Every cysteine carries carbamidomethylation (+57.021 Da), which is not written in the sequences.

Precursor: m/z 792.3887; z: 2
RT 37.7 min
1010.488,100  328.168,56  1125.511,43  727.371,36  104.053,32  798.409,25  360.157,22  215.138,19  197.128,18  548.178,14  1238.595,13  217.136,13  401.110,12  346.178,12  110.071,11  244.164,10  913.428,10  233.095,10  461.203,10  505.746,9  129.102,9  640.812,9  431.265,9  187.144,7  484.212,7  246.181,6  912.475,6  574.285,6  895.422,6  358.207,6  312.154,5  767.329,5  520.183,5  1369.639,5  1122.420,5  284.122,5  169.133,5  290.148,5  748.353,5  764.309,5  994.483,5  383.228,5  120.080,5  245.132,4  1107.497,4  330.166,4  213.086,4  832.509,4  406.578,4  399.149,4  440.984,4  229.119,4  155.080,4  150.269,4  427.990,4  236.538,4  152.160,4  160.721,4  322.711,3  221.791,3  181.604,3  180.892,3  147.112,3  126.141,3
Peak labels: 1010.488 -> y(10)+, 328.168 -> b(3)-H2O+, 1125.511 -> y(11)+, 727.371 -> y(7)+, 104.053 -> imm. M, 798.409 -> y(8)+, 360.157 -> internal MID, 215.138 -> b(2)+, 197.128 -> b(2)-H2O+, 1238.595 -> y(12)+, 217.136 -> internal MI-CO, 346.178 -> b(3)+, 244.164 -> y(2)+, 913.428 -> y(9)+, 233.095 -> internal TM, 461.203 -> internal TMID, 505.746 -> y(10)++, 129.102 -> y(1)-H2O+, 187.144 -> a(2)+, 484.212 -> internal PSNAN, 574.285 -> b(5)+, 895.422 -> y(9)-H2O+, 358.207 -> y(3)+, 1369.639 -> y(13)+, 284.122 -> internal PDA, 245.132 -> internal MI, 1107.497 -> y(11)-H2O+, 213.086 -> internal DP, 399.149 -> internal DPDA, 229.119 -> internal ID, 147.112 -> y(1)+
Ranking:
1. LTMIDPDAPSNANPK - near certain, 99%
Chemical formula: C67H110N18O24S | Share of listed intensity explained: 74% | Bond coverage: 10 of 14 | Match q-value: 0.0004 | From protein: Protein D2-like (LOC116291164, A0A6P8HEJ6) | Protein positions: 84-98 | Precursor neutral mass: 1582.763 Da

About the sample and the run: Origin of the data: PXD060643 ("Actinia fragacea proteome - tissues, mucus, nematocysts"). Sample: Actinia fragacea. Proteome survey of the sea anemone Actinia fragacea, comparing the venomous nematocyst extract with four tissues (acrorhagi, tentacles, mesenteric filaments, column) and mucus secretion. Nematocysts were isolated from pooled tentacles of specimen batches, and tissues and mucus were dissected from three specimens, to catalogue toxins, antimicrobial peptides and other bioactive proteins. Experimental condition: extract: SDT buffer protein extract, trypsin digest. Protein cleavage by trypsin. Data were collected on Q Exactive HF.